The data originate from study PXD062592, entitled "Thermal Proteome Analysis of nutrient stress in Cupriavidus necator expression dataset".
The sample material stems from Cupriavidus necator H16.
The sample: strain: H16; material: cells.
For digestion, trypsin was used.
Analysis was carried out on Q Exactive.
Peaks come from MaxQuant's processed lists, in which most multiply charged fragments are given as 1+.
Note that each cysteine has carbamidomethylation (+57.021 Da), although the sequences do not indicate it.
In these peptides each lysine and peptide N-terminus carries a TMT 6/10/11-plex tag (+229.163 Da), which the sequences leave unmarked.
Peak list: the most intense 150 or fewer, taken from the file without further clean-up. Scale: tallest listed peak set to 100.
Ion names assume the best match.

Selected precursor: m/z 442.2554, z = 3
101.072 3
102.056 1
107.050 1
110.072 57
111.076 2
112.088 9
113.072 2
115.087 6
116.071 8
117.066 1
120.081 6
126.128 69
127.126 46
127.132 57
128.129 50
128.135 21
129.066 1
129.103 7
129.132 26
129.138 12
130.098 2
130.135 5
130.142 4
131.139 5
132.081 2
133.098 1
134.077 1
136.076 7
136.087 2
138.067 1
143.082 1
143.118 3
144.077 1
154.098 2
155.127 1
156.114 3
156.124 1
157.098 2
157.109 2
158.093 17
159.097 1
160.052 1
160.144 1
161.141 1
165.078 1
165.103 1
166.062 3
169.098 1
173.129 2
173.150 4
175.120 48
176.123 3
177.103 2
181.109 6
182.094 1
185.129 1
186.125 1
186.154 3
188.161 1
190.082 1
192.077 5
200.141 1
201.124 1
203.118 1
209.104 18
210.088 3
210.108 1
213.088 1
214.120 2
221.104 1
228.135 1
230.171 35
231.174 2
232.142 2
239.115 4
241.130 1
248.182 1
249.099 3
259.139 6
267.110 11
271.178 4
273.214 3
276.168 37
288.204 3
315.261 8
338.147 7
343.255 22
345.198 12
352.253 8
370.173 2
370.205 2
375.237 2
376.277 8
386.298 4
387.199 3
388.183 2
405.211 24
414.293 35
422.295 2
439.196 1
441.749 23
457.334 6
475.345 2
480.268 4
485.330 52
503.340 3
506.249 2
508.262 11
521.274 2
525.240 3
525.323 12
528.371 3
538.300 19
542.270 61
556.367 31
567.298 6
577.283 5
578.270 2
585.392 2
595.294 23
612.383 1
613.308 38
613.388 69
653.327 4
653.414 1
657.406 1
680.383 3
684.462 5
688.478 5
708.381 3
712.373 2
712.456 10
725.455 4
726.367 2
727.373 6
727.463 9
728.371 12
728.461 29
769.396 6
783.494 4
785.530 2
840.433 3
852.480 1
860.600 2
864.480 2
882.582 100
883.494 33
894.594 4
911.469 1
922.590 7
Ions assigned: 175.120 (y1+), 276.168 (y2+), 405.211 (y3+), 542.270 (y4+), 613.308 (y5+), 712.373 (y6+), 769.396 (y7+), 840.433 (y8+), 911.469 (y9+), 343.255 (b1+), 414.293 (b2+), 485.330 (b3+), 556.367 (b4+), 613.388 (b5+), 712.456 (b6+), 783.494 (b7+), 157.109 (y1-H2O+), 158.093 (y1-NH3+), 259.139 (y2-NH3+), 387.199 (y3-H2O+), 388.183 (y3-NH3+), 525.240 (y4-NH3+), 595.294 (y5-H2O+), 315.261 (a1+), 386.298 (a2+), 457.334 (a3+), 528.371 (a4+), 585.392 (a5+), 684.462 (a6+), 101.072 (int AG-CO), 115.087 (int AA-CO), 129.066 (int AG), 129.103 (int GV-CO), 143.082 (int AA), 157.098 (int GV), 181.109 (int AH-CO), 209.104 (int AH), 214.120 (int AAA), 228.135 (int AGV), 239.115 (int HE-CO), 249.099 (int HE-H2O), 267.110 (int HE), 338.147 (int AHE), 439.196 (int AHET), 102.056 (immonium E), 110.072 (immonium H), 112.088 (immonium R-NH3), 230.171 (whole tag), 126.128 (reporter), 127.126 (reporter), 127.132 (reporter), 128.129 (reporter), 128.135 (reporter), 129.132 (reporter), 129.138 (reporter), 130.135 (reporter), 130.142 (reporter), 131.139 (reporter), 111.076 (immonium H isotope), 159.097 (y1-NH3+ isotope), 176.123 (y1+ isotope), 210.108 (int AH isotope), 231.174 (whole tag isotope)
Candidate peptides:
1) LAAAGVAHETR (high)
Modifications: only the fixed ones
Monoisotopic mass: 1323.7462 Da
Precursor mass error: -1.4 ppm
Explained intensity: 69%
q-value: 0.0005
Source protein: Universal stress protein (H16_A3519, Q0K5Z3)
Position in protein: 79-89
Protein's organism: Cupriavidus necator
Measured neutral mass: 1323.744 Da
Order taken from the database: none